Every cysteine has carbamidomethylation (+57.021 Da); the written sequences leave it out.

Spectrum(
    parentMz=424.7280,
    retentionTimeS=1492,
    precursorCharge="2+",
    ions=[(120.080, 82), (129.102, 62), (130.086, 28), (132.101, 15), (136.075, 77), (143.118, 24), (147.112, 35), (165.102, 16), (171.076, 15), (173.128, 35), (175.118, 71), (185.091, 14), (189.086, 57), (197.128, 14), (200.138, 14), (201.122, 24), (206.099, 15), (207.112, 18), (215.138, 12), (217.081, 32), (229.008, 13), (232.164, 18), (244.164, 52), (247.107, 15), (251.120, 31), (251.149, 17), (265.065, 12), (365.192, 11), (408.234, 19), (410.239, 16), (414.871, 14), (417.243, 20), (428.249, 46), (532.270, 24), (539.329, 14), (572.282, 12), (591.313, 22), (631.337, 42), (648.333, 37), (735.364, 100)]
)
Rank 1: ISGYPSPK (high)
Modifications: none; Theoretical neutral mass: 847.4440 Da; Intensity explained: 45%; Cleavages seen: 6 of 7; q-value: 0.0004; Protein: Titin (Ttn, A2ASS6); Protein positions: 969-976; Observed mass: 847.441 Da; Residues the ladder does not order: P5-S6
Annotated peaks: y1-H2O (129.102); y1-NH3 (130.086); imm(Y) (136.075); y1 (147.112); a2 (173.128); b2 (201.122); y2 (244.164); y4-H2O (410.239); y4 (428.249); y5 (591.313); y6 (648.333); y7 (735.364)

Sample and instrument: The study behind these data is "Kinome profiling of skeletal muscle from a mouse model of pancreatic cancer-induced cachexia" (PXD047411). The sample was obtained from Mus musculus. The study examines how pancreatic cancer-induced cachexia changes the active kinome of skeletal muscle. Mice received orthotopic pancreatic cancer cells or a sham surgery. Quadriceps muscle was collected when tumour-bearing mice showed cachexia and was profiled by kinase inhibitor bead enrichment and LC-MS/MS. Sample details: strain: C57BL/6J; material: quadriceps muscle; extract: multiplexed kinase inhibitor bead enrichment. Protease used: trypsin. How were the spectra acquired? On Q Exactive HF, using HCD.